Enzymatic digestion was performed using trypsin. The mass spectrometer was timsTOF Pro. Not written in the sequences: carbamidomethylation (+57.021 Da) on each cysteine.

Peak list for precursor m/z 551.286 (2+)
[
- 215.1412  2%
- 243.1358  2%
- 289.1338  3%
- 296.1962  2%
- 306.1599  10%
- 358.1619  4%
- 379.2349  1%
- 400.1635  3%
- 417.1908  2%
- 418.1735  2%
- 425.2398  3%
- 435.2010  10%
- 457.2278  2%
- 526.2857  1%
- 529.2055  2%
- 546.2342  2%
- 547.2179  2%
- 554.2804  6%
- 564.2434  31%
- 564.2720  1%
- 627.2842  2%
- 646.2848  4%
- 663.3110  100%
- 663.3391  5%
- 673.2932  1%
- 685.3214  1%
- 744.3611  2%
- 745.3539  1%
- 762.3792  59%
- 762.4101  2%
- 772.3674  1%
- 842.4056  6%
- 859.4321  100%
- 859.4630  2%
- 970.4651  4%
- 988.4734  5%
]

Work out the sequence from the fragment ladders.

Precursor record: m/z 551.286 | charge 2+ | neutral mass 1100.557 Da.

y ladder, read from the C-terminal end, beginning with water plus a proton (19.018):
y2 306.1599: +287.1421 = maybe M + R, or T + W; order not shown
y3 435.2010: +129.0411 = E
y4 564.2434: +129.0424 = E
y5 663.3110: +99.0676 = V
y6 762.3792: +99.0682 = V
y7 859.4321: +97.0529 = P
y8 988.4734: +129.0413 = E
MH+ minus the last y ion: 113.09 = L/I

These singly charged ions give only part of the sequence: LEPVVEE[287.1421 Da]. Read L as L or I.

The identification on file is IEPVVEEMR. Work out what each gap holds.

287.1421 = MR (calculated 287.142)
Whole peptide: calculated 1100.554 Da, measured 1100.557.

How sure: firm, 99%
Ions assigned: [(215.1412, "a2"), (243.1358, "b2"), (289.1338, "y2-NH3"), (296.1962, "PVV internal"), (306.1599, "y2"), (358.1619, "VEE internal"), (417.1908, "y3-H2O"), (418.1735, "y3-NH3"), (425.2398, "EPVV internal"), (435.2010, "y3"), (457.2278, "VVEE internal"), (546.2342, "y4-H2O"), (547.2179, "y4-NH3"), (554.2804, "PVVEE internal"), (564.2434, "y4"), (646.2848, "y5-NH3"), (663.3110, "y5"), (685.3214, "PVVEEM internal"), (745.3539, "y6-NH3"), (762.3792, "y6"), (842.4056, "y7-NH3"), (859.4321, "y7"), (970.4651, "y8-H2O"), (988.4734, "y8")]